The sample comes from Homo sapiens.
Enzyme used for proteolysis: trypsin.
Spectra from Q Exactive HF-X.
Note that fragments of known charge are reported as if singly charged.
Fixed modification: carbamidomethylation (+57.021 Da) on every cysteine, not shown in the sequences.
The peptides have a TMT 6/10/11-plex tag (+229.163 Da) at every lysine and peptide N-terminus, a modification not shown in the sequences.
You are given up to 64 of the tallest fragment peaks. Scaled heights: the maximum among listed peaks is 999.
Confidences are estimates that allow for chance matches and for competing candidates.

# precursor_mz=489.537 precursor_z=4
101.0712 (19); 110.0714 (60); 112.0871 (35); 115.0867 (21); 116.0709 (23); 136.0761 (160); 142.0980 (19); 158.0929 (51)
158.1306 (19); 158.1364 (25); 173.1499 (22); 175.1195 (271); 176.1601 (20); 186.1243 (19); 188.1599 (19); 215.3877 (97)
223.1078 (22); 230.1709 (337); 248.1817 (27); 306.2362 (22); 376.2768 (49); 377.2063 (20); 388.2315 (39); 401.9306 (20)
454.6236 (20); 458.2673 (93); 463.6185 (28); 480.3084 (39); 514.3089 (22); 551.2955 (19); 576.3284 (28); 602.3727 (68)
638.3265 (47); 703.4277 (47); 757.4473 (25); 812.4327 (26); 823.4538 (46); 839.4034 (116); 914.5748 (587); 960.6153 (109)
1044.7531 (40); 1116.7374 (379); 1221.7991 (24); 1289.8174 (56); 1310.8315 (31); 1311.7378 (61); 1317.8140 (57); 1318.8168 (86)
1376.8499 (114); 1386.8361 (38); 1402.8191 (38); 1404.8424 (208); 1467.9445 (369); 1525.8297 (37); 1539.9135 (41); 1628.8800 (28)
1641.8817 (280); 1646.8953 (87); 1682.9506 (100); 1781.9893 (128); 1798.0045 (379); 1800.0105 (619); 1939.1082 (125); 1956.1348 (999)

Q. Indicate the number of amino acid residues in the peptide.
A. The peptide is 11 residues long.

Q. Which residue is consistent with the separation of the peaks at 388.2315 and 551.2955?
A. Taking the difference yields 163.0640, in agreement with tyrosine (Y), residue mass 163.0633.

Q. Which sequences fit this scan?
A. KKGDSNSYNVR (prob. 99%)

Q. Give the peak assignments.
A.
1116.7374 → b4
230.1709 → whole tag
175.1195 → y1
1404.8424 → b7
136.0761 → immonium Y
839.4034 → y7
1376.8499 → a7
1318.8168 → b6+i
1317.8140 → b6
1289.8174 → a6
158.0929 → y1-NH3
638.3265 → y5
388.2315 → y3
1386.8361 → b7-H2O
112.0871 → immonium R-NH3
401.9306 → b5^3
551.2955 → y4

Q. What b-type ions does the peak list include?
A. b4, b5, b6 and b7.

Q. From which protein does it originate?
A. Ephrin type-A receptor 2 (EPHA2, P29317), residues 475 to 485.

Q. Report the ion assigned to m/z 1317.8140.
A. The ion at m/z 1317.8140 is b6, corresponding to the first 6 residues (KKGDSN), charge 1+.